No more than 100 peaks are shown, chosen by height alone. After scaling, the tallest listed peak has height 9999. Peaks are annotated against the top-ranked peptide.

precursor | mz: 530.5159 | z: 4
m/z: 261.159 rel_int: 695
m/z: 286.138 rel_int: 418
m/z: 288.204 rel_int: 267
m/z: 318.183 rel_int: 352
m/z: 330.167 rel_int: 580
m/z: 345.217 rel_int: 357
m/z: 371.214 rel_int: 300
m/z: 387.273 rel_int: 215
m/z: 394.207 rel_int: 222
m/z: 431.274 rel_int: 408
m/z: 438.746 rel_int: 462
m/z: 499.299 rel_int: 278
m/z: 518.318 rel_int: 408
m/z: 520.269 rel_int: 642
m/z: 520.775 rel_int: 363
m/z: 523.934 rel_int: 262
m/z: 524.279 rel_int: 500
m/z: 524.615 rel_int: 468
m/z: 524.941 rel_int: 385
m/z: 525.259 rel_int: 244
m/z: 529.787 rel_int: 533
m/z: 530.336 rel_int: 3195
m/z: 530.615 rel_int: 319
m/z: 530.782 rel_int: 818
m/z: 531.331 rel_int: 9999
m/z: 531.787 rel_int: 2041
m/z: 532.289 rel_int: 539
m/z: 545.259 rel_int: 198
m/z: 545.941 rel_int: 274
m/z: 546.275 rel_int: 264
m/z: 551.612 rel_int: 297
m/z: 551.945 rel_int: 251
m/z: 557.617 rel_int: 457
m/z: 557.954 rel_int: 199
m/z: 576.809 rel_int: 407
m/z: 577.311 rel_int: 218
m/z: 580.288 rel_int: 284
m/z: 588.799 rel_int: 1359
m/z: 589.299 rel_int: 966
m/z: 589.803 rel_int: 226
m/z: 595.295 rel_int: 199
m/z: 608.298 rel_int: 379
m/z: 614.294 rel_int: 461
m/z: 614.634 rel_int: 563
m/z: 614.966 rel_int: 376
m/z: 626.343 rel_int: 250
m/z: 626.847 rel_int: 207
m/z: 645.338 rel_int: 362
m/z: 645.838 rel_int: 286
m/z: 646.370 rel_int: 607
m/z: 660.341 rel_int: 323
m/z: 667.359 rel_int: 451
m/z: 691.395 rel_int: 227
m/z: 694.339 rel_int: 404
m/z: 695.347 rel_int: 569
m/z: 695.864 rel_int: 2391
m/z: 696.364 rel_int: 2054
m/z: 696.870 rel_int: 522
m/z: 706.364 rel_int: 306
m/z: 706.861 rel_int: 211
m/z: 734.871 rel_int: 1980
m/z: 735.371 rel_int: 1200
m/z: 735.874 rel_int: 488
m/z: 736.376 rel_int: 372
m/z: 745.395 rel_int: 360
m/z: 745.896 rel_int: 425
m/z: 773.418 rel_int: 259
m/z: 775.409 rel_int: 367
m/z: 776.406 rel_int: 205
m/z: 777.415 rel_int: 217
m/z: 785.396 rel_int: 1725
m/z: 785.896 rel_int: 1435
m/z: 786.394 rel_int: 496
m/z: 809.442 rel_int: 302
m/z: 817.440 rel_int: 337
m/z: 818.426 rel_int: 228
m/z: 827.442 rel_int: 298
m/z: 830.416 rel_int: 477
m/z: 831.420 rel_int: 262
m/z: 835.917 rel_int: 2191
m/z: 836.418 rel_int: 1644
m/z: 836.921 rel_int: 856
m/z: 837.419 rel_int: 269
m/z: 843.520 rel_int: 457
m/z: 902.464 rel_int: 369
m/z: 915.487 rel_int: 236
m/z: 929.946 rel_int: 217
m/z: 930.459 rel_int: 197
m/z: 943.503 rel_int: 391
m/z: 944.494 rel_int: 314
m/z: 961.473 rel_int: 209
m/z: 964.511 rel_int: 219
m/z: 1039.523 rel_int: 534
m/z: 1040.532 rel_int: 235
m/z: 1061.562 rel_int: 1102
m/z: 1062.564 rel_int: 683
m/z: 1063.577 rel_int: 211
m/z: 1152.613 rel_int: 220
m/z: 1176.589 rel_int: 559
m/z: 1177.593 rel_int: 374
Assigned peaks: 431.274 is y3+, 660.341 is y5+, 773.418 is y6+, 902.464 is y7+, 1039.523 is y8+, 520.269 is y8++, 1152.613 is y9+, 576.809 is y9++, 626.343 is y10++, 706.364 is y11++, 734.871 is y12++, 785.396 is y13++, 523.934 is y13+++, 835.917 is y14++, 557.617 is y14+++, 929.946 is y16++, 261.159 is b2+, 318.183 is b3+, 520.775 is y8++ M+1, 557.954 is y14+++ M+1, 577.311 is y9++ M+1, 626.847 is y10++ M+1, 706.861 is y11++ M+1, 735.371 is y12++ M+1, 735.874 is y12++ M+2, 736.376 is y12++ M+3, 785.896 is y13++ M+1, 786.394 is y13++ M+2, 836.418 is y14++ M+1, 836.921 is y14++ M+2, 837.419 is y14++ M+3, 1040.532 is y8+ M+1
Sequences that fit:
1) FLGMTTGC[+57.0215]VLHELNDKQR - very strong
Modified residues: carbamidomethylation on C8; Error: -0.3 ppm; Backbone bonds with an ion: 13 of 17; Precursor neutral mass: 2118.034 Da
Probable second peptide in the scan: VVTLDPFDDKQLAK (3+), giving 817.440 is y7+, 964.511 is y8+, 1061.562 is y9+, 1176.589 is y10+

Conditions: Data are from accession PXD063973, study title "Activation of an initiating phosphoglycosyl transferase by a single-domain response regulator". The sample was sourced from Myxococcus xanthus DK 1622. Sample details: strain: DK1622 background; material: cells. The proteins underwent trypsin digestion. Run on Orbitrap Exploris 480, fragmented with HCD.